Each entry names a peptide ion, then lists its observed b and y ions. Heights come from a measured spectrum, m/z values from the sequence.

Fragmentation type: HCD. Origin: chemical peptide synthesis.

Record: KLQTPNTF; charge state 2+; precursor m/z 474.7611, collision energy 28
(166.086, 999) y1, (242.186, 235) b2, (267.134, 411) y2, (341.698, 59) b6^2+, (370.245, 529) b3
(392.222, 176) b7^2+, (471.293, 647) b4, (478.230, 314) y4, (568.345, 59) b5, (579.277, 216) y5
(682.388, 980) b6, (783.436, 451) b7

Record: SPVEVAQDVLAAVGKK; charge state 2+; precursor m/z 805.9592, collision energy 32
(147.113, 250) y1, (185.092, 360) b2, (275.208, 40) y2, (284.160, 350) b3, (332.229, 240) y3
(413.203, 929) b4, (431.298, 190) y4, (502.335, 200) y5, (512.271, 410) b5, (573.372, 180) y6
(583.309, 180) b6, (599.861, 30) y12^2+, (664.383, 50) y13^2+, (686.456, 150) y7, (713.917, 40) y14^2+
(762.443, 130) y15^2+, (785.524, 160) y8, (826.394, 100) b8, (900.551, 340) y9, (925.463, 80) b9
(1028.610, 440) y10, (1099.647, 999) y11, (1198.715, 480) y12, (1327.758, 400) y13, (1426.826, 100) y14

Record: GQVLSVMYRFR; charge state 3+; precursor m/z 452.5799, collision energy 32
(175.119, 150) y1, (186.087, 490) b2, (285.156, 60) b3, (322.187, 50) y2, (386.700, 50) y5^2+
(436.234, 140) y6^2+, (479.750, 619) y7^2+, (536.292, 999) y8^2+, (585.826, 929) y9^2+, (641.352, 250) y4
(772.392, 50) y5, (871.461, 30) y6, (958.493, 90) y7

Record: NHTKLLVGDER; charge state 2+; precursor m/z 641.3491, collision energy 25
(175.119, 202) y1, (252.109, 658) b2, (304.162, 999) y2, (353.157, 202) b3, (476.210, 164) y4
(481.252, 63) b4, (575.278, 177) y5, (584.328, 228) y10^2+, (594.336, 76) b5, (688.362, 240) y6
(707.420, 63) b6, (801.446, 303) y7, (806.488, 152) b7, (929.541, 266) y8, (978.537, 519) b9
(1030.589, 582) y9

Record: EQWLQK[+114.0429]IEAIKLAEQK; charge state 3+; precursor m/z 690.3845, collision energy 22
(147.113, 50) y1, (258.108, 300) b2, (275.171, 130) y2, (415.261, 20) y7^2+, (444.188, 110) b3
(450.779, 70) y8^2+, (475.251, 30) y4, (515.301, 70) y9^2+, (557.272, 50) b4, (571.843, 60) y10^2+
(588.335, 50) y5, (620.820, 20) b9^2+, (692.912, 220) y11^2+, (716.430, 60) y6, (756.941, 490) y12^2+
(797.951, 20) b12^2+, (813.483, 519) y13^2+, (829.514, 20) y7, (897.991, 160) b14^2+, (900.551, 20) y8
(906.523, 999) y14^2+, (927.468, 20) b6, (962.020, 30) b15^2+, (1029.594, 40) y9, (1040.552, 20) b7

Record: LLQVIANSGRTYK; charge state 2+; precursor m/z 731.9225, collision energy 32
(147.113, 110) y1, (227.175, 250) b2, (310.176, 40) y2, (355.234, 799) b3, (411.224, 40) y3
(448.733, 20) y8^2+, (454.302, 360) b4, (505.275, 80) y9^2+, (554.809, 50) y10^2+, (567.386, 60) b5
(618.838, 410) y11^2+, (624.346, 90) y5, (638.424, 40) b6, (675.380, 190) y12^2+, (711.378, 130) y6
(825.421, 350) y7, (896.458, 969) y8, (1009.543, 999) y9, (1052.621, 30) b10, (1108.611, 579) y10
(1153.669, 30) b11, (1236.670, 180) y11, (1316.732, 30) b12